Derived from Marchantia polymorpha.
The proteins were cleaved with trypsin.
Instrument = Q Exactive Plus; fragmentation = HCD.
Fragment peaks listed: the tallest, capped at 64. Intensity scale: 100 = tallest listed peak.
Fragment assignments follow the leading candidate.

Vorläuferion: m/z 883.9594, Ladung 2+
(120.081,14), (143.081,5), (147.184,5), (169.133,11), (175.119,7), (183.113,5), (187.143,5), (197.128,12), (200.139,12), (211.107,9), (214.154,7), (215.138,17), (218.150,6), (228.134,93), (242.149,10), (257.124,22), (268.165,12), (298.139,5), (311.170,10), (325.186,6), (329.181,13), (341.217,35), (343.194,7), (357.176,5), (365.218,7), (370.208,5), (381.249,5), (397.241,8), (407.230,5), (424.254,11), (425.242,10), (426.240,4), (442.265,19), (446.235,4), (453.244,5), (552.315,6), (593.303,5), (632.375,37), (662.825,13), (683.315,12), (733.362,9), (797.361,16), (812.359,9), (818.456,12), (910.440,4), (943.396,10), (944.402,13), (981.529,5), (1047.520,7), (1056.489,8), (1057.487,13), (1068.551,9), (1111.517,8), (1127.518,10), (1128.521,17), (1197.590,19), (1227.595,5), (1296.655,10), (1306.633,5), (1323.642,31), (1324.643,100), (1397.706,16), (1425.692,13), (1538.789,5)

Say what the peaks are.
218.150 (y2), 365.218 (y3), 632.375 (y6), 818.456 (y7), 1068.551 (y9), 1197.590 (y10), 1296.655 (y11), 1397.706 (y12), 143.081 (b2), 257.124 (b3), 370.208 (b4), 200.139 (y2-H2O), 453.244 (b5-H2O), 552.315 (b6-H2O), 268.165 (int(PGL)), 311.170 (int(NIT-H2O)), 329.181 (int(NIT)), 120.081 (immonium F)

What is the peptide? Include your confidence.
AANITVESYWPGLFAK - firm, 99%

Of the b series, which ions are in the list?
b2, b3 and b4.